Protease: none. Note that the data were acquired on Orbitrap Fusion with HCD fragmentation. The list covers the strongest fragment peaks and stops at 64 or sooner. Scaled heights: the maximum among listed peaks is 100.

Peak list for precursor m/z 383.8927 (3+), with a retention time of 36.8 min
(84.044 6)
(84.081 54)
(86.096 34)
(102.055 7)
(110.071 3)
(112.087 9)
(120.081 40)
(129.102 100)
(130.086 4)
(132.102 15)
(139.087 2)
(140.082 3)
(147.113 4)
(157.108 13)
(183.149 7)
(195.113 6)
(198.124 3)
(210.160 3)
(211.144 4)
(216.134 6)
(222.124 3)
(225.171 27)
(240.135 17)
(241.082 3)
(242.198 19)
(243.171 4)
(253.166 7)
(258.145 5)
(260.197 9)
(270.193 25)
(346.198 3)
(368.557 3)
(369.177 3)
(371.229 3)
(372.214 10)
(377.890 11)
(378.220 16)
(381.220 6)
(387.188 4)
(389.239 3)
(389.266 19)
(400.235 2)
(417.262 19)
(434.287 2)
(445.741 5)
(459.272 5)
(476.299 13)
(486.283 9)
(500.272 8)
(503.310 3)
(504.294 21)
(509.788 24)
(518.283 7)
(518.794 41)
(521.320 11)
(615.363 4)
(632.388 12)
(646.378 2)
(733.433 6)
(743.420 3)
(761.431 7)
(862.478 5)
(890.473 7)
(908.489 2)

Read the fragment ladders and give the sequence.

Converting the precursor at m/z 383.8927 (3+) to neutral mass gives 1148.656 Da.

The y ladder begins at 19.018 (water plus a proton) and is read from the C-terminus:
y1 132.102: +113.084 = L/I
y2 260.197: +128.095 = K
y3 389.239: +129.042 = E
y4 518.283: +129.044 = E
y5 646.378: +128.095 = K
Final y -> MH+: 503.29 = a gap, not read here

Stepping through the b ions from the N-terminus, beginning from a proton (1.007):
b2 270.193: +269.186 = maybe L/I + R; order not shown
b3 417.262: +147.069 = F
b4 504.294: +87.032 = S
b5 632.388: +128.094 = K
b6 761.431: +129.043 = E
b7 890.473: +129.042 = E
Delta (MH+ - H2O - last b): 241.18 = maybe K + L/I; order not shown

Putting the steps together: <gap 269.186>FSKEEKL. This is not a full sequence. Leu and Ile weigh the same, so both are written L.

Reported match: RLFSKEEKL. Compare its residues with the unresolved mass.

RL accounts for the 269.186 gap (calc. 269.185).
Total: 1148.655 Da calculated, 1148.656 Da from the precursor.

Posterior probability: 0.99
What each peak is: {"immonium E-H2O": 84.044, "immonium K-NH3": 84.081, "immonium L/I": 86.096, "immonium E": 102.055, "immonium R-NH3": 112.087, "immonium F": 120.081, "y1": 132.102, "int SK-H2O": 198.124, "int SK": 216.134, "int KE-H2O": 240.135, "a2": 242.198, "y2-NH3": 243.171, "b2-NH3": 253.166, "int KE": 258.145, "y2": 260.197, "b2": 270.193, "int KEE-H2O": 369.177, "y3-H2O": 371.229, "y3-NH3": 372.214, "prec-H2O+++": 377.890, "prec-NH3+++": 378.220, "b6++": 381.220, "int KEE": 387.188, "y3": 389.239, "a3": 389.266, "b3-NH3": 400.235, "b3": 417.262, "b7++": 445.741, "a4": 476.299, "b4-H2O": 486.283, "y4-H2O": 500.272, "b4": 504.294, "b8++": 509.788, "y4": 518.283, "b5-NH3": 615.363, "b5": 632.388, "y5": 646.378, "a6": 733.433, "b6-H2O": 743.420, "b6": 761.431, "a7": 862.478, "b7": 890.473}